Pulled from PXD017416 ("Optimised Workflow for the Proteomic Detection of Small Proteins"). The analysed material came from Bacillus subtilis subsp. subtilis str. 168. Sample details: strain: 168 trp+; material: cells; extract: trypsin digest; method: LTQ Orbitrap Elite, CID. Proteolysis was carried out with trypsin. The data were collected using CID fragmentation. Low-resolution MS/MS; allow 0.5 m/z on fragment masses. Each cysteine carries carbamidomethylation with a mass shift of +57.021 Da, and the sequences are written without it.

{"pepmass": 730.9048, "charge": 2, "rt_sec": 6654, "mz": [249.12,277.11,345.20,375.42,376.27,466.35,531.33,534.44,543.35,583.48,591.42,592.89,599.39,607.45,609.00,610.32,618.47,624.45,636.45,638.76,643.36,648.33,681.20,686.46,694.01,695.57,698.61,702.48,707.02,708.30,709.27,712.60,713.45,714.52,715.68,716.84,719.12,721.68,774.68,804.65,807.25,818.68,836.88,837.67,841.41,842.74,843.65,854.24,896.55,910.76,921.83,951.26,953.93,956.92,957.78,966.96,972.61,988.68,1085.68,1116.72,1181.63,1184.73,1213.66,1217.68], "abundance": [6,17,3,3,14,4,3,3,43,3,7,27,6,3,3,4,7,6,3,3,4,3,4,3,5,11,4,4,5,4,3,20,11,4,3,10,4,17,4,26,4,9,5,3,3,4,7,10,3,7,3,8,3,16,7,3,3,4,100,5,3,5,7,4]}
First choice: FEVPGLSISSVTPK
Confidence in the match: 99%
Elemental formula: C67H109N15O21 | Calculated mass: 1459.7922 Da | Error: +1.9 ppm | Protein's organism: Bacillus subtilis | Residues whose order the peaks leave open: F1-E2, G5-L6, S7-I8, S10-V11, P13-K14
Interpreted peaks: y3 at 345.20, y5 at 531.33, y6 at 618.47, y8 at 818.68, y10 at 988.68, y11 at 1085.68, y11++ at 543.35, y12 at 1184.73, y12++ at 592.89, b2 at 277.11, b3 at 376.27, b6 at 643.36, b8 at 843.65, b11 at 1116.72, b12 at 1217.68, b7-H2O at 712.60, a2 at 249.12, a7 at 702.48, b7-H2O isotope at 713.45